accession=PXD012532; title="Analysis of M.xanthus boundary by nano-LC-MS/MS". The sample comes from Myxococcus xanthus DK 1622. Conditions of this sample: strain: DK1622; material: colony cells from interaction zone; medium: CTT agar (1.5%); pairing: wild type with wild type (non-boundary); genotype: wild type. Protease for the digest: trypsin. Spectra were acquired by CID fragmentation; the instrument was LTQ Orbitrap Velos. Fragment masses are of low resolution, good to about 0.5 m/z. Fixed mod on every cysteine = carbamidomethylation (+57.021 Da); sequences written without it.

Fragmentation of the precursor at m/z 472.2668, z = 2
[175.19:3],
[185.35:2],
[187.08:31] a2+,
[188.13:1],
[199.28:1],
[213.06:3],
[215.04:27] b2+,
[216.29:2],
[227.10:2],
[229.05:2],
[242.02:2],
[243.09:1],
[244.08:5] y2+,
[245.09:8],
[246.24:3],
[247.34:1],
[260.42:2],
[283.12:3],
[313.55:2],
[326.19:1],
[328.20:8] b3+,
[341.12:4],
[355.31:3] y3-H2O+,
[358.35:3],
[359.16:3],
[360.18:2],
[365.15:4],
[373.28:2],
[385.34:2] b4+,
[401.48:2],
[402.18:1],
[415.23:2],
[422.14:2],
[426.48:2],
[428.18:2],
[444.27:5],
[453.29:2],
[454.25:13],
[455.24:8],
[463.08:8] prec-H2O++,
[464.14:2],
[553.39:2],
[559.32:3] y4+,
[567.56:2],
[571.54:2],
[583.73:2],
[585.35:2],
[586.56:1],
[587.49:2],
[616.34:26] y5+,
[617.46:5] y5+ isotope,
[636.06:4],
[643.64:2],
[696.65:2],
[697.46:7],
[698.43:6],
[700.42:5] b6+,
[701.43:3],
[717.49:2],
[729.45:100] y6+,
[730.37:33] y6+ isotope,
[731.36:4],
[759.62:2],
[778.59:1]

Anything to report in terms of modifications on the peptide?
No, there is none to report.

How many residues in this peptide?
Length: 8 residues.

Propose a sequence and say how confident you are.
- TLLGWEPK: 99%

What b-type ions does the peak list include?
b2, b3, b4 and b6.